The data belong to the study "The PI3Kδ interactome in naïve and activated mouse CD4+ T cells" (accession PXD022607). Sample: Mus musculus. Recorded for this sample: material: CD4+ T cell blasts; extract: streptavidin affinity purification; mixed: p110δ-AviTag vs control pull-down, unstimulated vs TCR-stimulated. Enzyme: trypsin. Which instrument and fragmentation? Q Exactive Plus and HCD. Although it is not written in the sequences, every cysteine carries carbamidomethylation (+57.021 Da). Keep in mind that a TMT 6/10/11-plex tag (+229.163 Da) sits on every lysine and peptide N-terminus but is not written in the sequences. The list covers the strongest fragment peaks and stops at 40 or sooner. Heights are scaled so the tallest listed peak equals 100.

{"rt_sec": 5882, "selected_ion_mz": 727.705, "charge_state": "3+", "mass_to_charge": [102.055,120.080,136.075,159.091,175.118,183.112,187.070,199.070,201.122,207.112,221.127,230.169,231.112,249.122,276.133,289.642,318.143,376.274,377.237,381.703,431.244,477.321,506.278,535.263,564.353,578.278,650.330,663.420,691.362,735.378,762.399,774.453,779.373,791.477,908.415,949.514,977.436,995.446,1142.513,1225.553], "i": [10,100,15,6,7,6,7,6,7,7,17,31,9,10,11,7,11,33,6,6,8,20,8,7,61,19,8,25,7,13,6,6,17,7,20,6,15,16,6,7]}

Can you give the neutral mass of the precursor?
The value is 2180.093 Da, the product of (m/z − 1.00728) and 3.

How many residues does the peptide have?
Residues: 15.

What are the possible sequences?
FEGSEESFTFQVSTK
Posterior probability: 0.99
Competing matches: n/a

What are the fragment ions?
102.055,immonium E
120.080,immonium F
187.070,int(EG)
221.127,int(FT-CO)
230.169,cleaved tag
231.112,int(FT-H2O)
249.122,int(FT)
276.133,int(FQ)
376.274,y1+
377.237,b1+
477.321,y2+
506.278,b2+
564.353,y3+
650.330,b4+
663.420,y4+
774.453,y5-NH3+
779.373,b5+
791.477,y5+
908.415,b6+
977.436,b7-H2O+
995.446,b7+
1142.513,b8+
1225.553,b9-H2O+